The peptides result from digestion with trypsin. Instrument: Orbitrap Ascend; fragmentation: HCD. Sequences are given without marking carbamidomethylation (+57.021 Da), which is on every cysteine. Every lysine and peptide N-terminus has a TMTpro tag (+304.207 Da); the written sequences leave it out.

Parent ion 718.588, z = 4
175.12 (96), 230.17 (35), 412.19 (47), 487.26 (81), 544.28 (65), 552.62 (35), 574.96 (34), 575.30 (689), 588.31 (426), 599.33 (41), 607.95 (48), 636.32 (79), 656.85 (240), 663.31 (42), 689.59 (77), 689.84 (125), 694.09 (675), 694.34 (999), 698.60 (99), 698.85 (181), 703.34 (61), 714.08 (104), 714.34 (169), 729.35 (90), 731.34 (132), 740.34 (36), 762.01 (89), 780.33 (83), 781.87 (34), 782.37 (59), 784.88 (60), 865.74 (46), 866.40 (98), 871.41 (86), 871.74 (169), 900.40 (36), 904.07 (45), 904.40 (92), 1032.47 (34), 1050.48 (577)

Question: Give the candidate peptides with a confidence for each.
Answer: ESDKEDGRES[Phospho]PSYDTPSQR
Posterior probability: 98%

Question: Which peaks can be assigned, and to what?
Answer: y1 175.12, y4 487.26, y5 588.31, b5^2+ 599.33, b10^3+ 607.95, b3 636.32, b6^2+ 656.85, prec-98^4+ 694.09, prec-98^4+ 13C 694.34, y6 703.34, prec-18^4+ 714.08, prec-17^4+ 714.34, y13-98^2+ 731.34, b14^3+ 762.01, y13^2+ 780.33, y7 866.40, y9-18 1032.47, y9 1050.48